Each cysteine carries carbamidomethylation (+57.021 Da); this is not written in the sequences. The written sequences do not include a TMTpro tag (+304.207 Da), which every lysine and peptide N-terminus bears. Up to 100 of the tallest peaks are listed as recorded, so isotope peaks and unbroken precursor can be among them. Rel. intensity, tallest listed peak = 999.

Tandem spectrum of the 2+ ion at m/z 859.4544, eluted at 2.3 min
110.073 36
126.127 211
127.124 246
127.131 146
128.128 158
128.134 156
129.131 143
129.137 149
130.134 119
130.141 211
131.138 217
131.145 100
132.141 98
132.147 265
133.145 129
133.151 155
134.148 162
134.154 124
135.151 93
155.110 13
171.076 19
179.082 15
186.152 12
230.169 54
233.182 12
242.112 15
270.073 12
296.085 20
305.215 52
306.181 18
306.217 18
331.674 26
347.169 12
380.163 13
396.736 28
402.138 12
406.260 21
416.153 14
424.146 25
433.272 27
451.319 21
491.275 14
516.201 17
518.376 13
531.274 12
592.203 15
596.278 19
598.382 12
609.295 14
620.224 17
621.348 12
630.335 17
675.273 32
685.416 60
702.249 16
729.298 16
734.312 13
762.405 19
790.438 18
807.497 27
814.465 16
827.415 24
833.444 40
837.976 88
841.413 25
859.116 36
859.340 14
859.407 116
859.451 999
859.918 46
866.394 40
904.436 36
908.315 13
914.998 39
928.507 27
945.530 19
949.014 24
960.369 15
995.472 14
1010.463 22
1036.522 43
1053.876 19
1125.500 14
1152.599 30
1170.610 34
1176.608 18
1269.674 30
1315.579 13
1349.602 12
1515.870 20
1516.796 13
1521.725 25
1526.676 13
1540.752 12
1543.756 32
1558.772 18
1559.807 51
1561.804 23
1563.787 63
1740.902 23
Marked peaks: 451.319 (y(1)+ +K) | 598.382 (y(2)+ +F) | 685.416 (y(3)+ +S) | 814.465 (y(4)+ +E) | 928.507 (y(5)+ +N) | 1170.610 (y(8)+ +GGQ) | 433.272 (b(1)+ +Q) | 904.436 (b(6)+) | 1152.599 (y(8)-H2O+) | 531.274 (b(2)-NH3+) | 859.451 (parent++) | 305.215 (whole tag) | 126.127 (tag reporter) | 127.124 (tag reporter) | 127.131 (tag reporter) | 128.128 (tag reporter) | 128.134 (tag reporter) | 129.131 (tag reporter) | 129.137 (tag reporter) | 130.134 (tag reporter) | 130.141 (tag reporter) | 131.138 (tag reporter) | 131.145 (tag reporter) | 132.141 (tag reporter) | 132.147 (tag reporter) | 133.145 (tag reporter) | 133.151 (tag reporter) | 134.148 (tag reporter) | 134.154 (tag reporter) | 135.151 (tag reporter) | 306.217 (whole tag isotope)
Sequences that fit: {"QDGGQNESFK": 0.90}
Modified residues: only the fixed ones
Elemental formula: C61[13C]14H118N16[15N]4O25
Theoretical neutral mass: 1716.8928 Da
Matched intensity: 72%
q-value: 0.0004
Source protein: Probable ATP-dependent RNA helicase DDX46 (DDX46, Q7L014)
Location: 921-930
Protein's organism: Homo sapiens
Observed mass: 1716.894 Da

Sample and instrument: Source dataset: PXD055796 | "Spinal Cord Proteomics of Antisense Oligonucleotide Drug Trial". The origin of the sample is Homo sapiens. The digesting enzyme was trypsin. Note that the data were acquired on Orbitrap Astral with HCD fragmentation.